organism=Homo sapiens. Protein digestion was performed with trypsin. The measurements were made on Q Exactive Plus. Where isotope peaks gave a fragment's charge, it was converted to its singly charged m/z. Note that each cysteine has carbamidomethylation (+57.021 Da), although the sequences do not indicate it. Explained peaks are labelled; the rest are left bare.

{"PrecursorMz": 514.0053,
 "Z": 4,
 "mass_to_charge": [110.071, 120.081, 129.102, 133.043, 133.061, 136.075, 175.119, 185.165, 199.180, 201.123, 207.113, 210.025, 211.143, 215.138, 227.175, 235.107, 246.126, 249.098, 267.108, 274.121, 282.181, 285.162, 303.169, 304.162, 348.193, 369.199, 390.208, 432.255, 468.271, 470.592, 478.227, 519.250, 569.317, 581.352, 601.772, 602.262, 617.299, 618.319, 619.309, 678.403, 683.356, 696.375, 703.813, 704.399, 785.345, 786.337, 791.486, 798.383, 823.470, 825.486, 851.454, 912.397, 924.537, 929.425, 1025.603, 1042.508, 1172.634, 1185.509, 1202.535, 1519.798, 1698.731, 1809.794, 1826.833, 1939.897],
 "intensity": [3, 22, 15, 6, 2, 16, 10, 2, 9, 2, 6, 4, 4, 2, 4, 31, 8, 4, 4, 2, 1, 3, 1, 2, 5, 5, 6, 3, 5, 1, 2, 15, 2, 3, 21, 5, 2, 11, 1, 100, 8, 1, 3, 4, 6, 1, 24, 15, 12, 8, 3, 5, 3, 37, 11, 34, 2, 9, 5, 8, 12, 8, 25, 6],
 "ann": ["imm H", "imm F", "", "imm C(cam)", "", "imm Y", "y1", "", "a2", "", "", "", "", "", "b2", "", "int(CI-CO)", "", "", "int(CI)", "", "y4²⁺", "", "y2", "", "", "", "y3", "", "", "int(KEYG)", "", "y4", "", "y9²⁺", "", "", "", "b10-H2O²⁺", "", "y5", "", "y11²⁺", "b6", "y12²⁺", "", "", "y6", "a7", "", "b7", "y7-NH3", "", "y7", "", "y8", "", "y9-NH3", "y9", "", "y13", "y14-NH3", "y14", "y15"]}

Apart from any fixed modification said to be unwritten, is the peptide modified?
None to report.

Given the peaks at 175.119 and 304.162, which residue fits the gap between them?
The match is glutamate (E): gap 129.043, residue mass 129.043.

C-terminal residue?
The residue is arginine (R).

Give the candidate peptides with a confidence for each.
LLKEYGFCIMDNHKER - high

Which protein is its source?
DNA topoisomerase 1 (TOP1, P11387), residues 334 to 349.

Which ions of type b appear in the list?
b2, b6 and b7.

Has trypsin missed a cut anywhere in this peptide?
The enzyme failed to cut after K3 and K14, giving a count of 2.